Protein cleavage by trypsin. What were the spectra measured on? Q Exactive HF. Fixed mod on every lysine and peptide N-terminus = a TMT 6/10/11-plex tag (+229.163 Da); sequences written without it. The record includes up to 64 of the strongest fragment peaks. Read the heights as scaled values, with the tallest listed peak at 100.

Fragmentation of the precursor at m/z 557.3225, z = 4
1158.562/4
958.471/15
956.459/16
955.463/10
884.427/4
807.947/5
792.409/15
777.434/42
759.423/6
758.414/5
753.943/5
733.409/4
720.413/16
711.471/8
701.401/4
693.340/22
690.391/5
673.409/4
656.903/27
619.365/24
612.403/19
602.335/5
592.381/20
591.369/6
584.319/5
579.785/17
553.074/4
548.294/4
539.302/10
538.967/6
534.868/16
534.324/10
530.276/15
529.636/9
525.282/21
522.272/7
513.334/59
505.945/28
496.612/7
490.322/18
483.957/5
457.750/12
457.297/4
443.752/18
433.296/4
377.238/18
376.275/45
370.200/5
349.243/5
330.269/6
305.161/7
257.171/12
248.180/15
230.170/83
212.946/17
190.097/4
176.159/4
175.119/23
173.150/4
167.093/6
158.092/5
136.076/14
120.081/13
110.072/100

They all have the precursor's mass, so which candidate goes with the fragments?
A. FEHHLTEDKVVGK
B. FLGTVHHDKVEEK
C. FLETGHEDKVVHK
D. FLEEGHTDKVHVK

FLETGHEDKVVHK, candidate C. Matched b and y ions stand at 3 for A, 4 for B, 23 for C and 15 for D.

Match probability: 99%
Marked peaks:
y1: 376.275
y2: 513.334
y2²⁺: 257.171
y3: 612.403
y4: 711.471
y5²⁺: 534.868
y6²⁺: 592.381
y7²⁺: 656.903
y8³⁺: 483.957
y9²⁺: 753.943
b1: 377.238
b2: 490.322
b3: 619.365
b4: 720.413
b5: 777.434
b6²⁺: 457.750
b7²⁺: 522.272
b8: 1158.562
b8²⁺: 579.785
b9²⁺: 758.414
b9³⁺: 505.945
b10²⁺: 807.947
b10³⁺: 538.967
b5-H2O: 759.423
a1: 349.243
a3: 591.369
precursor-NH3⁴⁺: 553.074
internal-EDK-H2O: 584.319
internal-EDK: 602.335
internal-EDKV: 701.401
immonium H: 110.072
immonium F: 120.081
whole tag: 230.170
b10³⁺ isotope: 539.302